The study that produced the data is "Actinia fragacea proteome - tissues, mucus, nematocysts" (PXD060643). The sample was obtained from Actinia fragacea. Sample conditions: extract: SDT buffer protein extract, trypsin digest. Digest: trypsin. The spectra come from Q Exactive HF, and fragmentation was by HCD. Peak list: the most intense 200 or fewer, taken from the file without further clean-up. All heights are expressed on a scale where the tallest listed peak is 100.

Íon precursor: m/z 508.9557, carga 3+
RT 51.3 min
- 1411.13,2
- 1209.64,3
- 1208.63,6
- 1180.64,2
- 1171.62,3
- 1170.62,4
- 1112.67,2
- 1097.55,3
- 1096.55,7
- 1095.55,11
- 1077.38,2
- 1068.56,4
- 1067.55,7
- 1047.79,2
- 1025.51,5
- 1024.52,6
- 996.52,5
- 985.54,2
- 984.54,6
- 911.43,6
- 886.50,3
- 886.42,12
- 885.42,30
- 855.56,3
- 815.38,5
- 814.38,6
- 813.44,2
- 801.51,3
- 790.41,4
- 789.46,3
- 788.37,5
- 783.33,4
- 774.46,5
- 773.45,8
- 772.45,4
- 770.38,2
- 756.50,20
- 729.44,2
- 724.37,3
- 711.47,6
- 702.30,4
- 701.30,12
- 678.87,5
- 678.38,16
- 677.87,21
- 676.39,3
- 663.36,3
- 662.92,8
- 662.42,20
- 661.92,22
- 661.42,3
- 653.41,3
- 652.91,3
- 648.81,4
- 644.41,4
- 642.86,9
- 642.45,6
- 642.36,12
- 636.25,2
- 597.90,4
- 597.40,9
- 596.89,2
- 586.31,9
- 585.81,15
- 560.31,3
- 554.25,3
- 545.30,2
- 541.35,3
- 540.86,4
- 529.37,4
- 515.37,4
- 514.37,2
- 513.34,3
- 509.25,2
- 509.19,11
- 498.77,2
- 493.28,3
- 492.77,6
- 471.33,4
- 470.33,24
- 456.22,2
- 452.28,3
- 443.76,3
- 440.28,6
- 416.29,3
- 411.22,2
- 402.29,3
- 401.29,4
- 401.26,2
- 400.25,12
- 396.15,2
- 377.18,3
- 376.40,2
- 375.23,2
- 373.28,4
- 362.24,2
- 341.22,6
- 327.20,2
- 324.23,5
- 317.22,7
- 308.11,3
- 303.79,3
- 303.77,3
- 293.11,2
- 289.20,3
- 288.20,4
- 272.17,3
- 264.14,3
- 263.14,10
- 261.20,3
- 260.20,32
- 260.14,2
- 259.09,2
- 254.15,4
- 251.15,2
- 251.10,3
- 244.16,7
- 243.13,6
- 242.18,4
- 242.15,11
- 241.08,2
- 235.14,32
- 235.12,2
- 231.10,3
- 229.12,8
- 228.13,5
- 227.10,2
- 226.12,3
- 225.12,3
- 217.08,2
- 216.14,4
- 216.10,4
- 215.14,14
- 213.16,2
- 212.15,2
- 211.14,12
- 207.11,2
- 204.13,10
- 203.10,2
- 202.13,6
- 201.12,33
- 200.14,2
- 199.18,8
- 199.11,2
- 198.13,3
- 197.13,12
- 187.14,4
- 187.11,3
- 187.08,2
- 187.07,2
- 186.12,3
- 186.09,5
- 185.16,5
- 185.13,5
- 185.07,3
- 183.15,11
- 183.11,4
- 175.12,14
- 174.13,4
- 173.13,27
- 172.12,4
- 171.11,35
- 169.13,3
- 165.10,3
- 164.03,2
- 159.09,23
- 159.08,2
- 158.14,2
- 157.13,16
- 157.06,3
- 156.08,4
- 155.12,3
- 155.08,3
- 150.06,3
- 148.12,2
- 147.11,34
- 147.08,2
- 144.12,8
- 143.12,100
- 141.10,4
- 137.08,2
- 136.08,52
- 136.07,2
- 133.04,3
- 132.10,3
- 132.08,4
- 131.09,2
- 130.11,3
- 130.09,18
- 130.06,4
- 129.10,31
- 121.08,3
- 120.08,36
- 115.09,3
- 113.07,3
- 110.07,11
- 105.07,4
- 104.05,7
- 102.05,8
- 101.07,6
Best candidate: GLALWNERDPILK (confidence 0.99)
Modifications: none | Molecular formula: C70H113N19O19 | Calculated mass: 1523.8460 Da | Intensity explained: 33% | Bond coverage: 8 of 12 | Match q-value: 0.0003 | Peptide ends: one end was not made by the enzyme | Order not shown by the fragments: G1-L2, N6-D9
Fragment matches: 147.11 is y1, 260.20 is y2, 373.28 is y3, 187.14 is y3^2, 470.33 is y4, 984.54 is y8, 492.77 is y8^2, 1170.62 is y9, 585.81 is y9^2, 642.36 is y10^2, 677.87 is y11^2, 171.11 is b2, 242.15 is b3, 129.10 is y1-H2O, 130.09 is y1-NH3, 242.18 is y2-H2O, 143.12 is a2, 324.23 is PIL internal, 102.05 is imm(E), 159.09 is imm(W), 130.11 is y1-H2O 13C, 131.09 is y1-NH3 13C, 144.12 is a2 13C, 148.12 is y1 13C, 172.12 is b2 13C, 261.20 is y2 13C, 471.33 is y4 13C, 493.28 is y8^2 13C, 586.31 is y9^2 13C, 642.86 is y10^2 13C, 678.38 is y11^2 13C, 678.87 is y11^2 13C2, 985.54 is y8 13C, 1171.62 is y9 13C